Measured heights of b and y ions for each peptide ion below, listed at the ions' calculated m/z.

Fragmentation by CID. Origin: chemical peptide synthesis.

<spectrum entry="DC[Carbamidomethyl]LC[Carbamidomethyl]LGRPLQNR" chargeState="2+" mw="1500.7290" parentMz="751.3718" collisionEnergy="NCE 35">
<mass_to_charge>276.065 289.162 389.149 392.233 417.220 420.744 438.197 477.286 530.305 543.265 549.180 557.301 607.294 613.843 627.357 662.264 664.316 693.858 719.285 783.458 840.480 875.386 953.564 972.439 1085.523 1113.595 1213.582 1226.679 1327.625</mass_to_charge>
<h>2 1 1 1 1 1 1 2 1 1 2 1 1 3 15 1 1 100 4 1 1 7 1 1 2 1 2 1 3</h>
<annotation>"b2+" "y2+" "b3+" "y6++" "y3+" "y7++" "b7++" "y8++" "y4+" "b9++" "b4+" "y9++" "b10++" "y10++" "y5+" "b5+" "b11++" "y11++" "b6+" "y6+" "y7+" "b7+" "y8+" "b8+" "b9+" "y9+" "b10+" "y10+" "b11+"</annotation>
</spectrum>

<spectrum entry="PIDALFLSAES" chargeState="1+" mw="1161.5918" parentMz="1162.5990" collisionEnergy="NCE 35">
<mass_to_charge>326.171 393.162 397.208 506.246 510.292 653.314 657.361 766.398 770.445 837.435 857.477 928.514 952.462 1057.556 1065.546</mass_to_charge>
<h>2 1 5 1 8 6 28 2 38 1 26 22 1 100 1</h>
<annotation>"b3+" "y4+" "b4+" "y5+" "b5+" "y6+" "b6+" "y7+" "b7+" "y8+" "b8+" "b9+" "y9+" "b10+" "y10+"</annotation>
</spectrum>

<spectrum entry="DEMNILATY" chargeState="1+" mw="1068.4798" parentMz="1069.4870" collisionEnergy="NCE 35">
<mass_to_charge>354.166 376.117 467.250 490.160 580.334 603.244 694.377 716.328 787.365 825.417 888.413</mass_to_charge>
<h>1 1 1 3 1 19 2 21 33 2 100</h>
<annotation>"y3+" "b3+" "y4+" "b4+" "y5+" "b5+" "y6+" "b6+" "b7+" "y7+" "b8+"</annotation>
</spectrum>

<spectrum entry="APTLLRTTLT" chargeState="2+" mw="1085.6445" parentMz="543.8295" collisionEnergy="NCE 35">
<mass_to_charge>169.097 233.150 270.145 296.177 334.197 352.719 377.235 383.229 409.261 427.758 435.245 459.785 484.300 496.313 508.311 591.346 652.414 704.430 753.462 817.514 854.509 918.562 967.594 1015.615</mass_to_charge>
<h>3 10 5 1 1 1 1 13 2 14 4 7 100 10 40 22 14 38 8 15 36 22 23 1</h>
<annotation>"b2+" "y2+" "b3+" "y5++" "y3+" "y6++" "b7++" "b4+" "y7++" "b8++" "y4+" "y8++" "b9++" "b5+" "y9++" "y5+" "b6+" "y6+" "b7+" "y7+" "b8+" "y8+" "b9+" "y9+"</annotation>
</spectrum>

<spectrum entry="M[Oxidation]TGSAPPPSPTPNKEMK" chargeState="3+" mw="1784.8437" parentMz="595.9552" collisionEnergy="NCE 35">
<mass_to_charge>204.102 249.090 268.149 278.153 306.112 325.171 373.697 393.144 407.196 424.221 464.181 472.747 535.291 561.234 564.790 613.316 649.334 658.286 661.842 690.335 697.361 740.877 746.387 754.856 755.339 769.388 819.911 820.376 842.371 847.434 939.424 944.487 1031.519 1040.472 1128.572 1225.625 1322.677</mass_to_charge>
<h>1 12 1 14 2 1 2 4 1 1 11 14 4 16 5 8 1 2 84 1 24 36 35 9 9 100 12 12 2 2 1 9 2 1 3 1 1</h>
<annotation>"y3++" "b2+" "y4++" "y2+" "b3+" "y5++" "y6++" "b4+" "y3+" "y7++" "b5+" "y8++" "y4+" "b6+" "y10++" "y11++" "y5+" "b7+" "y12++" "b14++" "y13++" "y14++" "y6+" "b15++" "b8+" "y15++" "y16++" "b16++" "b9+" "y7+" "b10+" "y8+" "y9+" "b11+" "y10+" "y11+" "y12+"</annotation>
</spectrum>